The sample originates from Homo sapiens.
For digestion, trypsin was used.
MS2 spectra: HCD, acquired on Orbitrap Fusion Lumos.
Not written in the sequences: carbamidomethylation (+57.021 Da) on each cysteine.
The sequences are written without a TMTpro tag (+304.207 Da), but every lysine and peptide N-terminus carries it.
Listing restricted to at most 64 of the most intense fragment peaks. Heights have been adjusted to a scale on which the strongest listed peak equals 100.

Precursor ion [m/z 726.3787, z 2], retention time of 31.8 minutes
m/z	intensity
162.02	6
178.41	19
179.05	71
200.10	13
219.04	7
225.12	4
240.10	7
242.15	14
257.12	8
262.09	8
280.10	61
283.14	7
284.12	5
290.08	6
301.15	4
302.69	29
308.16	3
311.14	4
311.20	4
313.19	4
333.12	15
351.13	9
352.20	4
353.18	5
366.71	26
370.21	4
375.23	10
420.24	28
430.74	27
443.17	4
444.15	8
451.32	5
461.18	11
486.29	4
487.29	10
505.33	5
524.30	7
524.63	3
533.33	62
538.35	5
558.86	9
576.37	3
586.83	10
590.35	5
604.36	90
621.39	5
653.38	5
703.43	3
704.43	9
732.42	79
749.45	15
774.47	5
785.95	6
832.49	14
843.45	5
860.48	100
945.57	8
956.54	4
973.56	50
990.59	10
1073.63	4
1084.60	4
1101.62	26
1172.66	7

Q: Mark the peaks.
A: 179.05 [y1], 200.10 [internal AQ], 242.15 [internal QL], 257.12 [internal QQ], 262.09 [y2-H2O], 280.10 [y2], 283.14 [internal QAT-H2O], 301.15 [internal QAT], 313.19 [internal IAQ], 333.12 [y3-H2O], 351.13 [y3], 370.21 [internal QQL], 420.24 [b1], 461.18 [y4-H2O], 505.33 [a2], 533.33 [b2], 576.37 [a3], 604.36 [b3], 704.43 [a4], 732.42 [b4], 832.49 [a5], 843.45 [b5-NH3], 860.48 [b5], 945.57 [a6], 956.54 [b6-NH3], 973.56 [b6], 1073.63 [a7], 1084.60 [b7-NH3], 1101.62 [b7], 1172.66 [b8]

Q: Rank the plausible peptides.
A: DIAQQLQATC (high)

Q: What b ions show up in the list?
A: b1, b2, b3, b4, b5, b6, b7 and b8.